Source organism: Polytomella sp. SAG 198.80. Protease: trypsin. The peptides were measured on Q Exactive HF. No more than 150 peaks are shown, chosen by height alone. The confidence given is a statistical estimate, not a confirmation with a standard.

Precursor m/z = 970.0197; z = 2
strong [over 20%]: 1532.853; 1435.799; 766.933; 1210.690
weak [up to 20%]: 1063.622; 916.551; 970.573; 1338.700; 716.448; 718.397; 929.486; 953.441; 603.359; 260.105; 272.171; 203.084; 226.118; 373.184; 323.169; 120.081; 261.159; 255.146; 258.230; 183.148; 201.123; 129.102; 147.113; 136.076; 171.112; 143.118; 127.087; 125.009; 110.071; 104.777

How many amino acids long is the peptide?
A total of 17 residues.

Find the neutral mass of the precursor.
The neutral mass is 1938.025 Da, from (m/z − 1.00728) × 2.

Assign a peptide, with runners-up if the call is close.
AMGFPPQFFTVLFAIPR (0.99)

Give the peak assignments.
y13 = 1532.853 | y12 = 1435.799 | y13^2 = 766.933 | y10 = 1210.690 | y9 = 1063.622 | y8 = 916.551 | y6 = 716.448 | y12^2 = 718.397 | y5 = 603.359 | b3 = 260.105 | y2 = 272.171 | b2 = 203.084 | int(PQ) = 226.118 | int(PQF) = 373.184 | int(PPQ) = 323.169 | F immonium = 120.081 | int(LF) = 261.159 | y2-NH3 = 255.146 | int(TV) = 201.123

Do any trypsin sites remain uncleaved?
No missed sites.

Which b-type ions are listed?
b2 and b3.